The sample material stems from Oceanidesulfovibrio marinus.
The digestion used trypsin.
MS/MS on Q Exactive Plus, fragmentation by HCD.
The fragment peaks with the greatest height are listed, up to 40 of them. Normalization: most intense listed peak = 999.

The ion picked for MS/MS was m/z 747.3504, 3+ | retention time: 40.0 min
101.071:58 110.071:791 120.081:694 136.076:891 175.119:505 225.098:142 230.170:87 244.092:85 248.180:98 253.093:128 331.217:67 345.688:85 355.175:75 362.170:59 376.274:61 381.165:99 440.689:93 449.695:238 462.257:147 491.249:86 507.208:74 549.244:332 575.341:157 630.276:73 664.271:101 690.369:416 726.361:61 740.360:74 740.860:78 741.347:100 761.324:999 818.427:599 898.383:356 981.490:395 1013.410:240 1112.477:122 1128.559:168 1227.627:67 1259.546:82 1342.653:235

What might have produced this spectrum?
[TMT6plex]-TMLDQYFVDHPDQMDR
Estimated confidence: 99%
Also possible: none

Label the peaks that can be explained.
y1 +R 175.119, y4 +QMD 549.244, y5 +D 664.271, y6 +P 761.324, y6 2+ 381.165, y7 +H 898.383, y7 2+ 449.695, y8 +D 1013.410, y8 2+ 507.208, y9 +V 1112.477, y10 +F 1259.546, y10 2+ 630.276, b1 +[TMT6plex]-T 331.217, b2 +M 462.257, b3 +L 575.341, b4 +D 690.369, b5 +Q 818.427, b6 +Y 981.490, b7 +F 1128.559, b8 +V 1227.627, b9 +D 1342.653, b10 2+ +H 740.360, y7-H2O 2+ 440.689, p-H2O 3+ 741.347, int DH-CO 225.098, int DQ 244.092, int DH 253.093, int FVD 362.170, immonium Q 101.071, immonium H 110.071, immonium F 120.081, immonium Y 136.076, tag ion 230.170, b10 2+ M+1 740.860